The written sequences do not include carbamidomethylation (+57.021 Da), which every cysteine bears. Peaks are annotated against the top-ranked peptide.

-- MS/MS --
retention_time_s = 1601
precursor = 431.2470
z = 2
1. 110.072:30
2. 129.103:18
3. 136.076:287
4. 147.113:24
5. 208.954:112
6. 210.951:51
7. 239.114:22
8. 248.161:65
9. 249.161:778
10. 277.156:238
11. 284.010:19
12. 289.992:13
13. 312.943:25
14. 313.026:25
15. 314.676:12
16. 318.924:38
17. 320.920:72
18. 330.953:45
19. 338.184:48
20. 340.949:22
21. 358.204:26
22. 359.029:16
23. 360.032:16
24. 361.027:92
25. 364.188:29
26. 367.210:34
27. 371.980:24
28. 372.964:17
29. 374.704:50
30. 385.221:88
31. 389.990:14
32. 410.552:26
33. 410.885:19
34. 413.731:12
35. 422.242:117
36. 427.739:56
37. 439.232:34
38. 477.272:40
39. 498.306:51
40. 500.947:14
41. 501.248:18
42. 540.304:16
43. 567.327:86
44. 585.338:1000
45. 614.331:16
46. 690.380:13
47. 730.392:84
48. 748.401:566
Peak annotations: y1 +K at 147.113 | y2 +T at 248.161 | y3 +H at 385.221 | y4 +L at 498.306 | y5 +S at 585.338 | y6 +Y at 748.401 | y6^2+ at 374.704 | b2 +IY at 277.156 | b3 +S at 364.188 | b4 +L at 477.272 | b5 +H at 614.331 | y1-H2O at 129.103 | y3-H2O at 367.210 | y5-H2O at 567.327 | y6-H2O at 730.392 | a2 at 249.161 | precursor-H2O^2+ at 422.242 | internal HT at 239.114 | internal SLH at 338.184 | internal SLHT at 439.232 | internal YSLH at 501.248 | imm H at 110.072 | imm Y at 136.076
Possible peptides:
1) IYSLHTK 99%
Mods: none; Elemental formula: C40H64N10O11; Calculated monoisotopic mass: 860.4756 Da; Precursor mass error: +4.5 ppm; Matched intensity: 82%; Precursor neutral mass: 860.479 Da; Residues whose order the peaks leave open: none

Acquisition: Sample: Homo sapiens. Enzyme: trypsin. Acquired with HCD fragmentation.